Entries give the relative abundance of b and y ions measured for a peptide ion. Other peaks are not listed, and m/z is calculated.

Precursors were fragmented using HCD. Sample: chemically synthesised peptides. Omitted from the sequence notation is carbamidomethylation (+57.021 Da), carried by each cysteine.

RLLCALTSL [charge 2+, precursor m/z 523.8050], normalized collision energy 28
132.102 [24%] "y1"
219.134 [82%] "y2"
270.192 [2%] "b2"
272.157 [4%] "b4^2"
307.676 [14%] "b5^2"
320.182 [17%] "y3"
364.218 [8%] "b6^2"
383.277 [6%] "b3"
414.742 [33%] "b7^2"
433.266 [1%] "y4"
458.258 [2%] "b8^2"
543.307 [13%] "b4"
614.344 [62%] "b5"
727.428 [100%] "b6"
828.476 [93%] "b7"
915.508 [32%] "b8"

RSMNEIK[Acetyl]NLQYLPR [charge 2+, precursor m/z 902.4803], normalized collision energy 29
175.119 [49%] "y1"
272.172 [100%] "y2"
385.256 [17%] "y3"
508.253 [14%] "b8^2"
564.795 [49%] "b9^2"
618.266 [60%] "b5"
628.824 [23%] "b10^2"
676.378 [13%] "y5"
710.356 [23%] "b11^2"
731.350 [40%] "b6"
901.456 [43%] "b7"
1015.499 [21%] "b8"
1073.610 [21%] "y8"
1128.583 [22%] "b9"
1186.694 [69%] "y9"
1256.642 [37%] "b10"
1419.705 [21%] "b11"
1532.789 [56%] "b12"
1647.852 [43%] "y13"

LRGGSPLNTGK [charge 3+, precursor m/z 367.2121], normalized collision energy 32
147.113 [11%] "y1"
204.134 [28%] "y2"
236.137 [2%] "b5^2"
270.192 [3%] "b2"
284.664 [17%] "b6^2"
305.182 [23%] "y3"
315.184 [5%] "y6^2"
327.214 [1%] "b3"
384.235 [7%] "b4"
419.225 [31%] "y4"
471.267 [100%] "b5"
532.309 [11%] "y5"
629.362 [2%] "y6"
681.404 [2%] "b7"

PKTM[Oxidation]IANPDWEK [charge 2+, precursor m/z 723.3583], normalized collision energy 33
147.113 [72%] "y1"
226.155 [100%] "b2"
276.155 [31%] "y2"
462.235 [85%] "y3"
674.314 [95%] "y5"
674.832 [40%] "y11^2"
772.402 [52%] "b7"
788.357 [25%] "y6"
859.394 [84%] "y7"
972.479 [52%] "y8"
984.482 [40%] "b9"
1119.514 [28%] "y9"
1220.562 [56%] "y10"

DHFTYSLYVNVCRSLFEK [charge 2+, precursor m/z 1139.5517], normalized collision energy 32
147.113 [6%] "y1"
253.093 [100%] "b2"
400.162 [69%] "b3"
501.209 [31%] "b4"
664.273 [12%] "b5"
751.305 [10%] "b6"
939.472 [10%] "y7"
1001.978 [9%] "b16^2"
1013.509 [27%] "y16^2"
1027.452 [29%] "b8"
1038.540 [9%] "y8"
1066.499 [15%] "b17^2"
1082.038 [53%] "y17^2"
1152.583 [39%] "y9"
1251.651 [29%] "y10"
1414.715 [39%] "y11"

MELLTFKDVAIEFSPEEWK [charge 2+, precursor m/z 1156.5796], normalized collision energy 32
147.113 [19%] "y1"
261.090 [98%] "b2"
333.192 [54%] "y2"
374.174 [100%] "b3"
462.235 [13%] "y3"
487.258 [15%] "b4"
588.306 [17%] "b5"
688.330 [93%] "y5"
775.362 [43%] "y6"
789.396 [15%] "y13^2"
922.430 [39%] "y7"
978.496 [24%] "b8"
1026.538 [13%] "y17^2"
1051.473 [60%] "y8"
1077.565 [33%] "b9"
1148.602 [22%] "b10"
1164.557 [33%] "y9"
1235.594 [52%] "y10"
1334.663 [12%] "y11"
1390.729 [14%] "b12"
1449.690 [52%] "y12"
1577.785 [33%] "y13"
1724.853 [19%] "y14"
1825.901 [21%] "y15"

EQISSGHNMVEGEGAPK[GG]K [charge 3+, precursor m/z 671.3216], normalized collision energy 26
147.113 [9%] "y1"
258.108 [39%] "b2"
371.193 [7%] "b3"
400.717 [11%] "y7^2"
465.238 [11%] "y8^2"
486.303 [84%] "y3"
492.714 [12%] "b9^2"
542.248 [8%] "b10^2"
557.341 [14%] "y4"
606.769 [11%] "b11^2"
614.362 [66%] "y5"
699.801 [11%] "b13^2"
734.354 [10%] "y13^2"
743.405 [14%] "y6"
777.870 [18%] "y14^2"
800.426 [76%] "y7"
821.386 [100%] "y15^2"
877.928 [78%] "y16^2"
929.469 [64%] "y8"
984.420 [11%] "b9"
1028.537 [8%] "y9"
1083.489 [8%] "b10"

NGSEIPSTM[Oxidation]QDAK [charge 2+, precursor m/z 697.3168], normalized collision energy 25
172.072 [4%] "b2"
259.104 [4%] "b3"
388.146 [25%] "b4"
447.205 [6%] "y8^2"
501.230 [14%] "b5"
503.747 [1%] "y9^2"
796.351 [2%] "y7"
893.403 [100%] "y8"
1006.487 [9%] "y9"
1135.530 [5%] "y10"
1222.562 [1%] "y11"

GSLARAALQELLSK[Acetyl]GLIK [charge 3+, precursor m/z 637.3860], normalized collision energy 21
147.113 [22%] "y1"
258.145 [1%] "b3"
260.197 [17%] "y2"
344.224 [5%] "y6^2"
370.724 [6%] "b8^2"
373.281 [6%] "y3"
400.766 [15%] "y7^2"
430.302 [24%] "y4"
434.754 [23%] "b9^2"
457.308 [12%] "y8^2"
485.283 [10%] "b5"
499.275 [83%] "b10^2"
521.829 [4%] "y9^2"
555.817 [88%] "b11^2"
556.320 [22%] "b6"
585.858 [7%] "y10^2"
600.408 [27%] "y5"
612.359 [40%] "b12^2"
627.357 [12%] "b7"
642.400 [6%] "y11^2"
655.875 [14%] "b13^2"
687.440 [100%] "y6"
740.441 [17%] "b8"
740.928 [8%] "b14^2"
769.438 [21%] "b15^2"
800.524 [93%] "y7"
825.981 [25%] "b16^2"
827.007 [6%] "y15^2"
868.500 [13%] "b9"
882.523 [21%] "b17^2"
883.549 [5%] "y16^2"
913.608 [23%] "y8"
997.543 [38%] "b10"
1042.651 [22%] "y9"
1110.627 [20%] "b11"
1170.709 [3%] "y10"
1223.711 [5%] "b12"

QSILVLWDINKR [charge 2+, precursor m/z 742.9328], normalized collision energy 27
175.119 [8%] "y1"
216.098 [22%] "b2"
303.214 [3%] "y2"
329.182 [32%] "b3"
417.257 [6%] "y3"
442.266 [25%] "b4"
472.769 [5%] "y7^2"
522.303 [5%] "y8^2"
530.341 [18%] "y4"
541.334 [15%] "b5"
578.846 [9%] "y9^2"
635.388 [14%] "y10^2"
645.368 [32%] "y5"
654.419 [6%] "b6"
678.904 [8%] "y11^2"
831.447 [75%] "y6"
944.531 [100%] "y7"
955.525 [2%] "b8"
1043.600 [60%] "y8"
1156.684 [40%] "y9"
1269.768 [10%] "y10"
1356.800 [3%] "y11"